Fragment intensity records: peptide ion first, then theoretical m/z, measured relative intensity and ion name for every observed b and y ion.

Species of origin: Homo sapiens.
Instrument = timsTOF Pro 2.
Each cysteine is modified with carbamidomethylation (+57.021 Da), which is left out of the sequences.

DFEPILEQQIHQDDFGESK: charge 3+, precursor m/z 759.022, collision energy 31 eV
263.103 | 0.14 = b_2; 392.145 | 0.29 = b_3; 489.198 | 0.10 = b_4
602.282 | 0.21 = b_5; 715.366 | 0.14 = b_6; 716.329 | 0.34 = y_12++
780.850 | 0.26 = y_13++; 797.331 | 0.19 = y_7; 797.381 | 0.04 = b_13++
837.392 | 0.17 = y_14++; 893.934 | 0.28 = y_15++; 942.460 | 1.00 = y_16++
1006.982 | 0.19 = y_17++; 1062.449 | 0.24 = y_9; 1064.977 | 0.24 = b_18++
1175.533 | 0.12 = y_10

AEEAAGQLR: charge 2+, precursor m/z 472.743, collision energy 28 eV
201.087 | 0.11 = b_2; 288.203 | 0.38 = y_2; 330.130 | 0.12 = b_3
401.167 | 0.18 = b_4; 416.262 | 0.05 = y_3; 472.204 | 0.13 = b_5
473.283 | 0.67 = y_4; 529.225 | 0.11 = b_6; 544.320 | 0.51 = y_5
615.357 | 0.95 = y_6; 744.400 | 1.00 = y_7; 873.442 | 0.10 = y_8

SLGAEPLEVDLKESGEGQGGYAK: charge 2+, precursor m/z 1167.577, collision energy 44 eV
458.225 | 1.00 = b_5; 680.336 | 0.42 = y_7; 797.404 | 0.83 = b_8
866.400 | 0.69 = y_9; 1082.475 | 0.53 = y_11

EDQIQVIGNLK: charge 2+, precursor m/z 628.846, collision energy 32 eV
245.077 | 0.20 = b_2; 260.197 | 0.21 = y_2; 373.135 | 0.35 = b_3
374.240 | 0.24 = y_3; 431.261 | 0.38 = y_4; 486.219 | 0.24 = b_4
544.345 | 0.49 = y_5; 614.278 | 0.20 = b_5; 643.414 | 0.46 = y_6
713.346 | 0.25 = b_6; 771.472 | 1.00 = y_7; 826.430 | 0.30 = b_7
884.556 | 0.26 = y_8; 1012.615 | 0.12 = y_9; 1127.642 | 0.06 = y_10

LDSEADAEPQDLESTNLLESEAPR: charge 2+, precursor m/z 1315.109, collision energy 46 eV
272.172 | 0.81 = y_2; 343.209 | 0.56 = y_3; 559.283 | 1.00 = y_5
631.257 | 0.54 = b_6; 688.326 | 0.52 = y_6; 702.294 | 0.39 = b_7
801.410 | 0.57 = y_7; 831.337 | 0.50 = b_8; 914.494 | 0.61 = y_8
1216.617 | 0.45 = y_11

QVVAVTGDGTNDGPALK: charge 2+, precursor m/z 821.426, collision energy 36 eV
228.134 | 0.16 = b_2; 260.197 | 0.13 = y_2; 327.203 | 0.86 = b_3
331.234 | 0.14 = y_3; 398.240 | 0.90 = b_4; 428.287 | 0.29 = y_4
485.308 | 0.31 = y_5; 497.308 | 0.80 = b_5; 598.356 | 0.49 = b_6
600.335 | 0.08 = y_6; 655.377 | 0.27 = b_7; 714.378 | 0.21 = y_7
770.404 | 0.21 = b_8; 815.426 | 0.23 = y_8; 827.426 | 0.18 = b_9
872.447 | 0.22 = y_9; 928.473 | 0.10 = b_10; 987.474 | 0.21 = y_10
1042.516 | 0.08 = b_11; 1044.496 | 0.75 = y_11; 1145.543 | 1.00 = y_12
1157.543 | 0.13 = b_12; 1214.565 | 0.10 = b_13; 1244.612 | 0.29 = y_13
1311.618 | 0.09 = b_14; 1315.649 | 0.22 = y_14; 1382.655 | 0.05 = b_15
1414.717 | 0.19 = y_15; 1495.739 | 0.12 = b_16

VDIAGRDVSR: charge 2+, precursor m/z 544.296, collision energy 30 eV
215.103 | 0.72 = b_2; 262.151 | 0.71 = y_2; 328.187 | 0.91 = b_3
361.219 | 0.49 = y_3; 456.245 | 0.13 = b_5; 476.246 | 0.75 = y_4
612.346 | 0.81 = b_6; 632.347 | 0.33 = y_5; 727.373 | 0.76 = b_7
760.406 | 0.59 = y_7; 826.442 | 0.78 = b_8; 913.474 | 0.29 = b_9
988.517 | 1.00 = y_9

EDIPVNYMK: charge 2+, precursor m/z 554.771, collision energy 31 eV
245.077 | 0.10 = b_2; 278.153 | 0.16 = y_2; 358.161 | 0.04 = b_3
441.217 | 0.08 = y_3; 455.214 | 0.04 = b_4; 555.260 | 0.14 = y_4
654.328 | 0.21 = y_5; 668.325 | 0.01 = b_6; 751.381 | 1.00 = y_6
864.465 | 0.12 = y_7; 979.492 | 0.04 = y_8

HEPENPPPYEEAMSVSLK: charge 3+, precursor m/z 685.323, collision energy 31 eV
267.109 | 0.40 = b_2; 347.229 | 0.16 = y_3; 352.654 | 0.57 = b_6++
364.162 | 0.13 = b_3; 401.180 | 0.30 = b_7++; 432.728 | 0.15 = y_8++
446.297 | 0.20 = y_4; 449.706 | 0.20 = b_8++; 493.204 | 0.24 = b_4
497.250 | 0.27 = y_9++; 531.238 | 0.38 = b_9++; 533.329 | 0.45 = y_5
595.759 | 0.28 = b_10++; 607.247 | 0.93 = b_5; 627.308 | 0.24 = y_11++
660.281 | 0.24 = b_11++; 664.370 | 0.33 = y_6; 675.834 | 0.43 = y_12++
695.799 | 0.35 = b_12++; 704.300 | 0.35 = b_6; 724.361 | 1.00 = y_13++
735.407 | 0.31 = y_7; 761.319 | 0.13 = b_13++; 801.353 | 0.32 = b_7
804.835 | 0.17 = b_14++; 864.450 | 0.28 = y_8; 894.430 | 0.27 = y_16++
993.492 | 0.44 = y_9; 1061.469 | 0.11 = b_9; 1156.555 | 0.19 = y_10
1190.511 | 0.15 = b_10; 1253.608 | 0.26 = y_11; 1350.661 | 0.20 = y_12

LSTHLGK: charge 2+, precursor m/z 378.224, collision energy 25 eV
204.134 | 0.05 = y_2; 317.218 | 0.18 = y_3; 439.230 | 0.17 = b_4
454.277 | 0.40 = y_4; 552.314 | 0.14 = b_5; 555.325 | 0.70 = y_5
609.336 | 0.13 = b_6; 642.357 | 1.00 = y_6